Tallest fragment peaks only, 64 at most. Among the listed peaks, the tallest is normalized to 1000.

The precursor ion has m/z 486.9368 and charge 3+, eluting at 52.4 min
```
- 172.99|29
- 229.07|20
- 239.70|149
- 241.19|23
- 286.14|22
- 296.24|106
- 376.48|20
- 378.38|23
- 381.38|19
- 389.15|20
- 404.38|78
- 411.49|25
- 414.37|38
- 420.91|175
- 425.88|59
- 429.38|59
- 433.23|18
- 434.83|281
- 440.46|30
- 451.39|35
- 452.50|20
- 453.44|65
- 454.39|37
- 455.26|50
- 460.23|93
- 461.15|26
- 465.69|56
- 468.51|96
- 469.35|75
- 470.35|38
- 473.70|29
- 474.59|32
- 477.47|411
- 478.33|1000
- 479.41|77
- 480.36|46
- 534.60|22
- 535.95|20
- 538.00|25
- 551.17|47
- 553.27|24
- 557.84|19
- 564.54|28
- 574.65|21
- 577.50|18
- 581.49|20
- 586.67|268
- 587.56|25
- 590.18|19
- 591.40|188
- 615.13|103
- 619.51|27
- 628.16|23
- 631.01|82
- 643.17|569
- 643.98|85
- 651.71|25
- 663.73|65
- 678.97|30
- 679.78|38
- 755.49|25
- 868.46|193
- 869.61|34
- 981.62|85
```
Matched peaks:
478.33  y4
239.70  y4²⁺
591.40  y5 +L
296.24  y5²⁺
631.01  y10²⁺
420.91  y10³⁺
440.46  b4
755.49  b6 +EW
378.38  b6²⁺
868.46  b7 +L
434.83  b7²⁺
981.62  b8 +L
460.23  y4-H2O
461.15  y4-H2O+i
479.41  y4+i
869.61  b7+i
Rank 1: TPLKEWLLPSM(ox)K
ID confidence: secure, 99%
Chemical formula: C68H111N15O18S; Precursor error: -4.6 ppm; Explained intensity: 47%; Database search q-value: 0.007; Observed mass: 1457.789 Da

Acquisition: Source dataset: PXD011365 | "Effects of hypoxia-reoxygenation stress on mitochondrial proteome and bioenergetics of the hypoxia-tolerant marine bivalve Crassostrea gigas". This one is from Magallana gigas. Conditions of this sample: material: gill mitochondria. Enzyme used for proteolysis: trypsin. The technique used to fragment the peptides was CID. Fragments were measured at unit resolution, so match them within 0.5 m/z.